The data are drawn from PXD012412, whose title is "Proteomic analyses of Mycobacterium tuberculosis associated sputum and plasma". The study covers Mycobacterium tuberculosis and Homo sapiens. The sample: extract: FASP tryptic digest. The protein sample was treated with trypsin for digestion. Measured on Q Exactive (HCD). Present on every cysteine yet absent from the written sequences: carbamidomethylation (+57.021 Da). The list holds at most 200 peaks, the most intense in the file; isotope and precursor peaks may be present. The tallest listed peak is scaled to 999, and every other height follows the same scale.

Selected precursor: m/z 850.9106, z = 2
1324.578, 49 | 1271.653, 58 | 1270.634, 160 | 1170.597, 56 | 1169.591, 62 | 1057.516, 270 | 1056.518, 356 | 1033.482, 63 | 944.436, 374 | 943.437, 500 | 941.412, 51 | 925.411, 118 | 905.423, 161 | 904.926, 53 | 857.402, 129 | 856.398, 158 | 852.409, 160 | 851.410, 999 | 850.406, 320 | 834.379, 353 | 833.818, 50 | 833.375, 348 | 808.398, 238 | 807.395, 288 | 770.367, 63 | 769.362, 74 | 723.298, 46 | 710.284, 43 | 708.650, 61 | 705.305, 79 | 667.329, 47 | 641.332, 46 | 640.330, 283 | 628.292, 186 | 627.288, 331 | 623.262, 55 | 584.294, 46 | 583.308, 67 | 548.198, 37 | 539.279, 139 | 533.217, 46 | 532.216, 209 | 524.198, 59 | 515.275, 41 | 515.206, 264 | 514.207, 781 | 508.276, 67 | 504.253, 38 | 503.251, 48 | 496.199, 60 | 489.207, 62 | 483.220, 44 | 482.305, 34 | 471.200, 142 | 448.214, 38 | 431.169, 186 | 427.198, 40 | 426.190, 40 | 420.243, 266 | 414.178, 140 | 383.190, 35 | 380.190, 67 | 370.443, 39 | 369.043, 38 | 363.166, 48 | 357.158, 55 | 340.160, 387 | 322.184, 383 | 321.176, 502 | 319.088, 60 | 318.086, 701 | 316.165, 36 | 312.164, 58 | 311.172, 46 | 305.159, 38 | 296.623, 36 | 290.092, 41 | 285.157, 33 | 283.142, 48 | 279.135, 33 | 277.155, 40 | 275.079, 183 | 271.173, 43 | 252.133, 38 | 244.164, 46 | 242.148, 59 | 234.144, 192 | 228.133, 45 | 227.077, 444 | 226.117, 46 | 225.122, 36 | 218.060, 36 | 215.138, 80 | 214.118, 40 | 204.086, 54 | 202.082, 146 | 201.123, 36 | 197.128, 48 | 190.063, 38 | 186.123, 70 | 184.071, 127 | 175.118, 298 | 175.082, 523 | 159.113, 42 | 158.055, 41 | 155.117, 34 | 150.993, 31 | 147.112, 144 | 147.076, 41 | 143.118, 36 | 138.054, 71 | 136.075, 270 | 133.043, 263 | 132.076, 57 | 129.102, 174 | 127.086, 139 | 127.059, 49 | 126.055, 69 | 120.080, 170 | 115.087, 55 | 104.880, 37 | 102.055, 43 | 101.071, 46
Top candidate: (carb)-GGCITLISSEGYVSSK 90%
Modifications: carbamylation on the N-terminus
Molecular formula: C71H117N19O27S
Calculated monoisotopic mass: 1699.8087 Da
Error: -1.2 ppm
Intensity explained: 46%
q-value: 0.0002
Taxon: Homo sapiens
Fragment ions: 514.207 (b_5-H2O); 318.086 (b_3); 321.176 (y_3); 943.437 (y_9); 944.436 (y_9 iso1); 1056.518 (y_10); 627.288 (b_6-H2O); 640.330 (y_6); 136.075 (immonium Y); 1057.516 (y_10 iso1); 420.243 (y_4); 515.206 (b_5-H2O iso1); 133.043 (immonium C(cam)); 532.216 (b_5); 234.144 (y_2); 628.292 (b_6-H2O iso1); 431.169 (b_4); 129.102 (y_1-H2O); 1270.634 (y_12); 856.398 (y_8); 147.112 (y_1); 857.402 (y_8 iso1); 925.411 (y_9-H2O); 215.138 (int(IT)); 769.362 (y_7); 583.308 (y_5); 770.367 (y_7 iso1); 1169.591 (y_11); 319.088 (b_3 iso1); 1170.597 (y_11 iso1); 197.128 (int(IT-H2O)); 533.217 (b_5 iso1); 641.332 (y_6 iso1); 102.055 (immonium E); 290.092 (a_3); 158.055 (b_2); 190.063 (int(GC-CO)); 218.060 (int(GC)); 201.123 (int(IS))